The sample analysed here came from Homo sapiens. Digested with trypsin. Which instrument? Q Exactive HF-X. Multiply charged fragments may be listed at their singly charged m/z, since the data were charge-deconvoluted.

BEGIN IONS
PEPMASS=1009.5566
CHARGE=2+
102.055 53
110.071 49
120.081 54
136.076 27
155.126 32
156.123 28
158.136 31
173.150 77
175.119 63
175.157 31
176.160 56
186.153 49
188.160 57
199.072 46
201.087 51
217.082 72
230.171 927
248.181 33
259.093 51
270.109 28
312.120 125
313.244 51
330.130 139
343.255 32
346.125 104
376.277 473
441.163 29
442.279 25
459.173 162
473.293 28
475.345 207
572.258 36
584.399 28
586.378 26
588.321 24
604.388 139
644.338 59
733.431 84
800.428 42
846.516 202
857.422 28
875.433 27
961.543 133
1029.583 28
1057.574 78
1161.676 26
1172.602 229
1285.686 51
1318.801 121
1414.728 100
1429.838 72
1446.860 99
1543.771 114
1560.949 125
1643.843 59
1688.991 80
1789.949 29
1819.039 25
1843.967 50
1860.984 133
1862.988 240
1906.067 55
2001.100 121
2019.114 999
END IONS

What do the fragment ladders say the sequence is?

The 2+ precursor at m/z 1009.5566 corresponds to a neutral mass of 2017.099 Da.

y ions in order from the C-terminus, measured from water plus a proton (19.018):
y1 376.277: +357.259 = K(+229.16)
y2 475.345: +99.068 = V
y3 604.388: +129.043 = E
y4 733.431: +129.043 = E
y5 846.516: +113.085 = L/I
y6 961.543: +115.027 = D
y7 1318.801: +357.258 = K(+229.16)
y8 1446.860: +128.059 = Q
y10 1688.991: +242.131 = a mass that would fit E + L/I
How far from the last y ion to MH+? 329.11 = a gap, left open

b ladder (N-terminus first), start = proton (1.007):
b2 201.087: +200.080 = a mass that would fit A + E
b3 330.130: +129.043 = E
b4 459.173: +129.043 = E
b5 572.258: +113.085 = L/I
b7 1057.574: +485.316 = a mass that would fit K(+229.16) + Q
b8 1172.602: +115.028 = D
b9 1285.686: +113.084 = L/I
b10 1414.728: +129.042 = E
b11 1543.771: +129.043 = E
From: last b ion; to: whole peptide (MH+ - H2O); difference: 456.32 = a mass that would fit K(+229.16) + V

Combined: {200.080}EELQK[TMT6plex]DLEEVK[TMT6plex]. These steps give only the mass of each gap. L = Leu or Ile.

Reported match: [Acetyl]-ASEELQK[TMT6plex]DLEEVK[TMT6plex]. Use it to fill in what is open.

The gap of 200.080 is [Acetyl]-AS, calculated 200.080.
Its calculated mass is 2017.098 Da, and the precursor gives 2017.099.

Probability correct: 99%
Peak identities: 102.055 -> immonium E, 199.072 -> int SE-H2O, 201.087 -> b(2), 217.082 -> int SE, 230.171 -> intact tag, 259.093 -> int EE, 312.120 -> b(3)-H2O, 330.130 -> b(3), 346.125 -> int SEE, 376.277 -> y(1), 441.163 -> b(4)-H2O, 459.173 -> b(4), 473.293 -> int K[TMT6plex]D, 475.345 -> y(2), 572.258 -> b(5), 586.378 -> y(3)-H2O, 604.388 -> y(3), 733.431 -> y(4), 846.516 -> y(5), 961.543 -> y(6), 1029.583 -> a(7), 1057.574 -> b(7), 1172.602 -> b(8), 1285.686 -> b(9), 1318.801 -> y(7), 1414.728 -> b(10), 1429.838 -> y(8)-NH3, 1446.860 -> y(8), 1543.771 -> b(11), 1688.991 -> y(10)